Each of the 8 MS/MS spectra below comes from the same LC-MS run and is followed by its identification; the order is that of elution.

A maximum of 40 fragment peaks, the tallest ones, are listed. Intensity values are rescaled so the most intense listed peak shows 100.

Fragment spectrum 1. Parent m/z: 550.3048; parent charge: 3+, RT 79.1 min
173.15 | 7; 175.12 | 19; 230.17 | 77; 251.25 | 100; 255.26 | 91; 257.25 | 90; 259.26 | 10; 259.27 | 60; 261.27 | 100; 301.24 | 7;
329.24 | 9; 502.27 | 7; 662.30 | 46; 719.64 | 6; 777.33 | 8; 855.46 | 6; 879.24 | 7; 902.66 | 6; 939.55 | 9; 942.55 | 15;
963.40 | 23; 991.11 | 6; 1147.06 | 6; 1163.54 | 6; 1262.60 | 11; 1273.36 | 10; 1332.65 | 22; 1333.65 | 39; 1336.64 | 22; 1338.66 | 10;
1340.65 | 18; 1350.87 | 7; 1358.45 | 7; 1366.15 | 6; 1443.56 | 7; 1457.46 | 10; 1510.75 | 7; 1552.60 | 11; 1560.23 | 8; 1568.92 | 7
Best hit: (+229.16)-VK(+229.16)WDC(+57.02)GNVGR - 90%
Formula: C66[13C]8H119N19[15N]2O19S | Intensity explained: 21% | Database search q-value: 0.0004 | From protein: VWFA domain-containing protein (MGAL_10B045153, A0A8B6F364) | Order not fixed by the main ion series: G6-G9
Fragment annotation: 175.12 is y1 | 230.17 is cleaved tag | 301.24 is a1 | 329.24 is b1 | 502.27 is y5 | 662.30 is y6 | 777.33 is y7 | 963.40 is y8

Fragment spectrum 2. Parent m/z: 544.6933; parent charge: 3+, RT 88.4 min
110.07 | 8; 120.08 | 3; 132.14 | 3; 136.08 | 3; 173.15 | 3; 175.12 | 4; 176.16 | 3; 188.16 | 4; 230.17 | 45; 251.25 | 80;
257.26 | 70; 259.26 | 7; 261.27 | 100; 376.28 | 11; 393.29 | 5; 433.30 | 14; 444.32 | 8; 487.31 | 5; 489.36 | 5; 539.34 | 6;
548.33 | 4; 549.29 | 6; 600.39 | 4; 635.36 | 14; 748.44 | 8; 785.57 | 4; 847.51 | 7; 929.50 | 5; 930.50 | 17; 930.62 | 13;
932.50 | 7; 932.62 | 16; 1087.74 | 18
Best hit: (+229.16)-K(+229.16)VVVISDGK(+229.16) - 90%
Formula: C66[13C]12H137N14[15N]3O19 | Intensity explained: 23% | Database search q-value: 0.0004 | From protein: MIB/HERC2 domain-containing protein (MGAL_10B039495, A0A8B6FMF5) | Order not fixed by the main ion series: K1-V3
Fragment annotation: 230.17 is cleaved tag | 376.28 is y1 | 393.29 is b3(2+) | 433.30 is y2 | 548.33 is y3 | 600.39 is b7(2+) | 635.36 is y4 | 748.44 is y5 | 785.57 is b3 | 847.51 is y6

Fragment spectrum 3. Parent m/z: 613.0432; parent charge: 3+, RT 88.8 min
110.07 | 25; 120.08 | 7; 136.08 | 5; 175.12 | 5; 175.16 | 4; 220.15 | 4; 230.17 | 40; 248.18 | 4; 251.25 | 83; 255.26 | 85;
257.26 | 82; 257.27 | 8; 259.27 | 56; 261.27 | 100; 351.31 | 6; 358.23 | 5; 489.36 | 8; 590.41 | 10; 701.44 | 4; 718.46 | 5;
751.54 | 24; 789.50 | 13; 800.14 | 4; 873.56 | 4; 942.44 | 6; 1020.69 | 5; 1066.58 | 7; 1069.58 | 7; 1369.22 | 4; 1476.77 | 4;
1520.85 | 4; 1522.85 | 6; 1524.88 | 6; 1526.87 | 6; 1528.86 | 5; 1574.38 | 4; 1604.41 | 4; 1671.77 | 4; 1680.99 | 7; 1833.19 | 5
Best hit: (+229.16)-EK(+229.16)NAFAQTIK(+229.16) - 90%
Formula: C75[13C]12H144N17[15N]3O22 | Intensity explained: 13% | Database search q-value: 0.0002 | From protein: Heat shock 70 kDa protein (MGAL_10B050492, A0A8B6ET28) | Order not fixed by the main ion series: E1-F5, I9-K10
Fragment annotation: 120.08 is immonium F | 230.17 is cleaved tag | 489.36 is y2 | 590.41 is y3 | 701.44 is y4-NH3 | 718.46 is y4 | 789.50 is y5

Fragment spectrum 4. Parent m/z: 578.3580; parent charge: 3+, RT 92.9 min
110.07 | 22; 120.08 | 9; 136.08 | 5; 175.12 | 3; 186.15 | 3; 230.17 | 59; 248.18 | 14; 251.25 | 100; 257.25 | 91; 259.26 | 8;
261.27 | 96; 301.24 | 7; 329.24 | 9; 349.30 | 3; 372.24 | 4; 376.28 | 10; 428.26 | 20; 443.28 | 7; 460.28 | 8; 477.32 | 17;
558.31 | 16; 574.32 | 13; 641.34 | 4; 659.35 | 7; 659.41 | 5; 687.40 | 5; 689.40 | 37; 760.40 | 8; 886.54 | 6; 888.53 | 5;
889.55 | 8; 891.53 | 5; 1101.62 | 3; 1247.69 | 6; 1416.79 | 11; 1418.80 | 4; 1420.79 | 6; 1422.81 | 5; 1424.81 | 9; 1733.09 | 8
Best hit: (+229.16)-VMNIK(+229.16)PDTK(+229.16) - 99%
Formula: C69[13C]12H140N15[15N]3O20S | Intensity explained: 26% | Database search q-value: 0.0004 | From protein: mitogen-activated protein kinase kinase (MGAL_10B007939, A0A8B6CWY2) | Order not fixed by the main ion series: P6-D7
Fragment annotation: 230.17 is cleaved tag | 301.24 is a1 | 329.24 is b1 | 376.28 is y1 | 460.28 is b2 | 477.32 is y2 | 574.32 is b3 | 659.41 is a4 | 687.40 is b4 | 689.40 is y4

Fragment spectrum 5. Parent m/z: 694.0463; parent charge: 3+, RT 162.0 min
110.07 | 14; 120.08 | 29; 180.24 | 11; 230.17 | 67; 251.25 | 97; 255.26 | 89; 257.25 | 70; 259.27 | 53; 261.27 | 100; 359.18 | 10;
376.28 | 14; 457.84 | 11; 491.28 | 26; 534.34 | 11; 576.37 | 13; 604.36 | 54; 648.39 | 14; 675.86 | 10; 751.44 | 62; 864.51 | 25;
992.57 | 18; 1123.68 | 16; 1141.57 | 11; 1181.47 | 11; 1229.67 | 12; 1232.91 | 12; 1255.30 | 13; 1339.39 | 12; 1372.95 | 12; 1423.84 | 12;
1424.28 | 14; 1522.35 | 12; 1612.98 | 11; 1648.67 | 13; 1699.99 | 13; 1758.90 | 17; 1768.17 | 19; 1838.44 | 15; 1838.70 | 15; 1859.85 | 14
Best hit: (+229.16)-FNLFLQNPNDNGTK(+229.16) - 99%
Formula: C88[13C]8H148N22[15N]2O27 | Intensity explained: 32% | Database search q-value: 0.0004 | Order not fixed by the main ion series: F1-N2, N7-D10, G12-T13
Fragment annotation: 120.08 is immonium F | 230.17 is cleaved tag | 376.28 is y1 | 491.28 is b2 | 534.34 is y3 | 576.37 is a3 | 604.36 is b3 | 648.39 is y4 | 751.44 is b4 | 864.51 is b5 | 992.57 is b6

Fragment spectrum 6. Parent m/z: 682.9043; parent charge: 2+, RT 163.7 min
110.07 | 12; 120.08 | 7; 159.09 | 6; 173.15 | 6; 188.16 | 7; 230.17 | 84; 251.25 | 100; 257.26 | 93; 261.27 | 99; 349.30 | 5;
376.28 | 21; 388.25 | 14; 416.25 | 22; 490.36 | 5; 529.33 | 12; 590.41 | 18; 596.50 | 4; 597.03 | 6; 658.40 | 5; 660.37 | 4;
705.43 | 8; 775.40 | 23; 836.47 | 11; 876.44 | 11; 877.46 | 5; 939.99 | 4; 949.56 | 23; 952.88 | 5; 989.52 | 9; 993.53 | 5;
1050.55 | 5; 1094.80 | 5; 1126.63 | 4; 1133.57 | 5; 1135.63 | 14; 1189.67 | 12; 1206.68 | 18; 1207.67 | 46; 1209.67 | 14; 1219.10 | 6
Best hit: (+229.16)-WLMDTLK(+229.16) - 99%
Formula: C58[13C]8H107N11[15N]2O15S | Intensity explained: 35% | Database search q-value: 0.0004 | From protein: Stalled ribosome sensor GCN1-like HEAT repeats region domain-containing protein (MGAL_10B057936, A0A8B6CHQ8) | Order not fixed by the main ion series: none
Fragment annotation: 159.09 is immonium W | 230.17 is cleaved tag | 376.28 is y1 | 388.25 is a1 | 416.25 is b1 | 529.33 is b2 | 590.41 is y3 | 660.37 is b3 | 705.43 is y4 | 775.40 is b4 | 836.47 is y5 | 876.44 is b5 | 949.56 is y6 | 989.52 is b6

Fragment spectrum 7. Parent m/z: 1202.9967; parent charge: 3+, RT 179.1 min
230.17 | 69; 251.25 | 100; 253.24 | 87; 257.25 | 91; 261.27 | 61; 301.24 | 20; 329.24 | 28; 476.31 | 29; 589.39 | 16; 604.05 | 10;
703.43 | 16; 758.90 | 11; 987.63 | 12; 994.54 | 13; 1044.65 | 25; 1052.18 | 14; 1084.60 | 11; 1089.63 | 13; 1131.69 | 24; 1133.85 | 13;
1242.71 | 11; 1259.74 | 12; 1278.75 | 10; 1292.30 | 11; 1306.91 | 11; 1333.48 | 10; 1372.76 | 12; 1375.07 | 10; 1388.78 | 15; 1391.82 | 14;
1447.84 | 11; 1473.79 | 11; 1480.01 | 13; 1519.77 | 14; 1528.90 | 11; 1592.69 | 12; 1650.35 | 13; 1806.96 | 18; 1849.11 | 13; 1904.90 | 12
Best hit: (+229.16)-VFINGK(+229.16)C(+57.02)IGGGDETQALEQSGK(+229.16)LSGLLQ - 90%
Formula: C149[13C]12H267N38[15N]3O49S | Intensity explained: 32% | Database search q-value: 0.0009 | From protein: Glutaredoxin 3 (MGAL_10B007503, A0A8B6F9G8) | Order not fixed by the main ion series: G5-G9, G10-L17, K22-Q28
Fragment annotation: 230.17 is cleaved tag | 301.24 is a1 | 329.24 is b1 | 476.31 is b2 | 589.39 is b3 | 703.43 is b4 | 987.63 is y7 | 1044.65 is y8 | 1131.69 is y9 | 1242.71 is y10-NH3 | 1259.74 is y10 | 1388.78 is y11 | 1447.84 is b9

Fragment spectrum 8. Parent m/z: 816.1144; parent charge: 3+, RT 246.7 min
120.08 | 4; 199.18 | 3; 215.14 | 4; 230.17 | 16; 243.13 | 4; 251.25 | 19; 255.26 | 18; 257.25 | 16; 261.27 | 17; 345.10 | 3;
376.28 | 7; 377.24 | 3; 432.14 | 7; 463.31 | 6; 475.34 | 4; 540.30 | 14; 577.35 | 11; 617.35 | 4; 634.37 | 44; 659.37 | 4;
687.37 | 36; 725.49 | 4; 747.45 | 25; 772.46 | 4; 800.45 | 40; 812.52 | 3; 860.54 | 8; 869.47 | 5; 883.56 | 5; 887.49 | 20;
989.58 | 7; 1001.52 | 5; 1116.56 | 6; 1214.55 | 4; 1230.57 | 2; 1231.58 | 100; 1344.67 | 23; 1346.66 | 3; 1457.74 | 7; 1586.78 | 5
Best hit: (+229.16)-FYFLSNDDLLEILGNSK(+229.16) - 99%
Formula: C108[13C]8H178N22[15N]2O33 | Intensity explained: 81% | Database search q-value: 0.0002 | Order not fixed by the main ion series: none
Fragment annotation: 120.08 is immonium F | 215.14 is internal LE-CO | 230.17 is cleaved tag | 243.13 is internal LE | 345.10 is internal NDD | 376.28 is y1 | 377.24 is b1 | 432.14 is internal SNDD | 463.31 is y2 | 540.30 is b2 | 577.35 is y3 | 617.35 is y4-NH3 | 634.37 is y4 | 659.37 is a3 | 687.37 is b3 | 747.45 is y5 | 772.46 is a4 | 800.45 is b4 | 860.54 is y6 | 869.47 is b5-H2O | 887.49 is b5 | 989.58 is y7 | 1001.52 is b6 | 1116.56 is b7 | 1214.55 is b8-NH3 | 1231.58 is b8 | 1344.67 is b9 | 1586.78 is b11

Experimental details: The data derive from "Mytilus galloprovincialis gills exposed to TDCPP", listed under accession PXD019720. The sample under study is from Mytilus galloprovincialis. The sample: run type: fraction series; material: gills; mixed conditions: control, solvent control (acetone) and TDCPP 10 µg/L at 7 and 28 days; extract: high pH reversed-phase peptide fraction; fraction: fraction 7. For digestion, trypsin was used. Data acquired on LTQ Orbitrap Elite.